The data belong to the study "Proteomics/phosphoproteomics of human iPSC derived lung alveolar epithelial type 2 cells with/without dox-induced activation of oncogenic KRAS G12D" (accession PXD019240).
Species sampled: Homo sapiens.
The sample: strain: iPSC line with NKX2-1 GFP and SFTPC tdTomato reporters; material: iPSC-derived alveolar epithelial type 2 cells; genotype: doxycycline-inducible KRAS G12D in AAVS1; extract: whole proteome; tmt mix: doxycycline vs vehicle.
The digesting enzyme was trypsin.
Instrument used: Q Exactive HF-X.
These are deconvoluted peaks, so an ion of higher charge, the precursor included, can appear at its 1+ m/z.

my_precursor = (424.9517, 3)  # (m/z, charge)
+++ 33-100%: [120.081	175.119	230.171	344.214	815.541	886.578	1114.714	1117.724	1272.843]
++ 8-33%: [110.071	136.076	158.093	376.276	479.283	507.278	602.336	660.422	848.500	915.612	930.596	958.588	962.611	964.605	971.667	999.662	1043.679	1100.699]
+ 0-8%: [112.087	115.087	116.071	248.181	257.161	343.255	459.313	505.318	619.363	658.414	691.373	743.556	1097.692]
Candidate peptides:
* [TMT6plex]-LK[TMT6plex]DALVR - high, 90%
* [TMT6plex]-LGK[TMT6plex]EIVR - very low, 5%
PTMs: a TMT 6/10/11-plex tag on the N-terminus and a TMT 6/10/11-plex tag on K2; Elemental formula: C52[13C]8H107N13[15N]2O14; Mass error: +0.1 ppm; Share of listed intensity explained: 50%; Bond coverage: 5 of 6; Protein: Dynactin subunit 1 (DCTN1, Q14203); Residues: 370-376; Protein's organism: Homo sapiens; Stretches of unproven order: K2-D3
Peak labels, taking the likeliest candidate: y1 at 175.119, y6 at 930.596, b1 at 343.255, b3 at 815.541, b4 at 886.578, b5 at 999.662, y1-17 at 158.093, y2-17 at 257.161, a5 at 971.667, parent at 1272.843, immonium R-17 at 112.087, tag ion at 230.171